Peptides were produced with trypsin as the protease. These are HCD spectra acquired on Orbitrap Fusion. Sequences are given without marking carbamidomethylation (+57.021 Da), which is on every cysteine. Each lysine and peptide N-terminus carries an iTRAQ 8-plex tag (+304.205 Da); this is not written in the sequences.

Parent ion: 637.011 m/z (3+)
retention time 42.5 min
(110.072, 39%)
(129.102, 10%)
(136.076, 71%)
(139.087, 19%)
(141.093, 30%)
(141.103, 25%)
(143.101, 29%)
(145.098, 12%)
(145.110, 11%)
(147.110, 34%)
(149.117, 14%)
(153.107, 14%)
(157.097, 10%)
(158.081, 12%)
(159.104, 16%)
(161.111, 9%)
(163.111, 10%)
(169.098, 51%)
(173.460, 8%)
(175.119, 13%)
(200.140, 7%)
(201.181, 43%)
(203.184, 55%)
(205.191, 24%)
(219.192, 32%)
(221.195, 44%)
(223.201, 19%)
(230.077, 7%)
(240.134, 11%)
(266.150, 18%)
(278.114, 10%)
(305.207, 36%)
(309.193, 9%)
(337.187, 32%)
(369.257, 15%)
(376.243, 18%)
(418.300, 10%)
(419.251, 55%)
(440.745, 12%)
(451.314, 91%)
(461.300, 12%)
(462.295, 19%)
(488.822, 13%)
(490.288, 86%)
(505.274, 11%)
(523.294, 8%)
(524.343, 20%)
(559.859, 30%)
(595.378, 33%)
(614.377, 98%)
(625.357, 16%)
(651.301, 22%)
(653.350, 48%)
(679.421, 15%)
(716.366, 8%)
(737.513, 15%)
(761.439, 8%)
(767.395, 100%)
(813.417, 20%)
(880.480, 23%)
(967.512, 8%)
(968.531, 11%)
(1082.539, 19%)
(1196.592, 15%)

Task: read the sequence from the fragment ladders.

A precursor at m/z 637.011 with charge 3+ means a neutral mass of 1908.011 Da.

From a start of one proton (1.007), the b ions read from the N-terminal end:
b1 419.251: +418.244 = N with the terminal +304.21
b2 490.288: +71.037 = A
b3 653.350: +163.062 = Y
b4 767.395: +114.045 = N
b5 880.480: +113.085 = L/I
b6 967.512: +87.032 = S
b7 1082.539: +115.027 = D
b8 1196.592: +114.053 = N
MH+ minus water minus the last b ion: 694.42 = a gap that this step does not resolve

Together the steps give NAYNLSDN{694.42}, with each open stretch written as its mass. L stands for leucine or isoleucine, which have the same mass.

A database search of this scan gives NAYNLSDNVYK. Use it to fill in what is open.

- VYK(+304.21): calculated 694.432, observed 694.42
Whole peptide: calculated 1908.020 Da, measured 1908.011.

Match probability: 0.99
Peak identities: 136.076 [immonium Y], 419.251 [b1], 451.314 [y1], 462.295 [a2], 490.288 [b2], 614.377 [y2], 625.357 [a3], 653.350 [b3], 767.395 [b4], 880.480 [b5], 967.512 [b6], 1082.539 [b7], 1196.592 [b8]